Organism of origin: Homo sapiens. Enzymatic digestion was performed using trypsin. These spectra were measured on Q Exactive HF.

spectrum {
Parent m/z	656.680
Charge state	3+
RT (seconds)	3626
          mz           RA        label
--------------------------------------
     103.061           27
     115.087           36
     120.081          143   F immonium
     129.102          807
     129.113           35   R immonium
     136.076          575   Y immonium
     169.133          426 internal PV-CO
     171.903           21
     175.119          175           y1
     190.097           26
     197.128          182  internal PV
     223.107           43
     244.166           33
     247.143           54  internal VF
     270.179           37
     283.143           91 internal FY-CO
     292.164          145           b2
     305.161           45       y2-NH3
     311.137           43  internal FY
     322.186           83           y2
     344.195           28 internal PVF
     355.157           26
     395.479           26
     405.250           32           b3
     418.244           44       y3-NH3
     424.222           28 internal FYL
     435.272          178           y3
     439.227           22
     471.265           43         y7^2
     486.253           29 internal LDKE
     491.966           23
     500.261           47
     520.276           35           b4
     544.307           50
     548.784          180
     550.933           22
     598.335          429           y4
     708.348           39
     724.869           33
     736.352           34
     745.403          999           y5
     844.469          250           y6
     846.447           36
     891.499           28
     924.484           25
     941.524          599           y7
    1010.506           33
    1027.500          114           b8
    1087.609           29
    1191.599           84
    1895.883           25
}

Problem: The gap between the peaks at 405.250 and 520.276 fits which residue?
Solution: The gap equals 115.026 and corresponds to aspartate (D), which has a residue mass of 115.027.

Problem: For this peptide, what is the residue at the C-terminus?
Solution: It is arginine (R).

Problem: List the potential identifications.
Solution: {"YKLDKESYPVFYLFR": "98%"}